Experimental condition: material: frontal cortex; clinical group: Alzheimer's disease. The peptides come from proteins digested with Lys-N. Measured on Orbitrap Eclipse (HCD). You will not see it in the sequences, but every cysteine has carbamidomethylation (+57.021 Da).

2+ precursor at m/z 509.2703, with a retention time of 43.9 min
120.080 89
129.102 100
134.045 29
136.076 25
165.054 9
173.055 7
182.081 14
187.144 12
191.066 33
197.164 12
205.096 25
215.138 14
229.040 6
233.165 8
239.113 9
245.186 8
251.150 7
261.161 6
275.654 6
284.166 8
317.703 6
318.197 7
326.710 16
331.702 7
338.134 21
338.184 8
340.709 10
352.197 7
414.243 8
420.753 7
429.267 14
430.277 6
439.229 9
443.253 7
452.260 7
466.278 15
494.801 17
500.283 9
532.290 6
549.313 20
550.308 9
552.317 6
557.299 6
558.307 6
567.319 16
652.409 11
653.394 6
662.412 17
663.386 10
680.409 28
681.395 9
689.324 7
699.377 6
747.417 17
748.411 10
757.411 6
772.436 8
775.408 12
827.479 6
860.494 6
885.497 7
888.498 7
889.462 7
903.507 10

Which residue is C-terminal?
The residue is aspartate (D).

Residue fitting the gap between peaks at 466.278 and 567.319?
The observed gap, 101.041, agrees with the residue mass of threonine (T), 101.048.

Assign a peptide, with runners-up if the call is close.
KSLHTLFGD
Confidence in the match: 99%
Competing matches: -

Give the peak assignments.
imm(F) 120.08, y2 191.07, y1 134.05, b6 680.41, y3 338.13, b5-H2O 549.31, b5 567.32, b4 466.28, a6 652.41, b6++ 340.71, b6-NH3 663.39, SLHT internal 439.23, SLH internal 338.18, b7++ 414.24, b5++ 284.17, LHT internal 352.20, b6-H2O++ 331.70, y2-H2O 173.06, y6 689.32, b5-NH3++ 275.65, b7 827.48

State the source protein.
Albumin (ALB, P02768), residues 88 to 96; it is shared, with other genes numbering 1.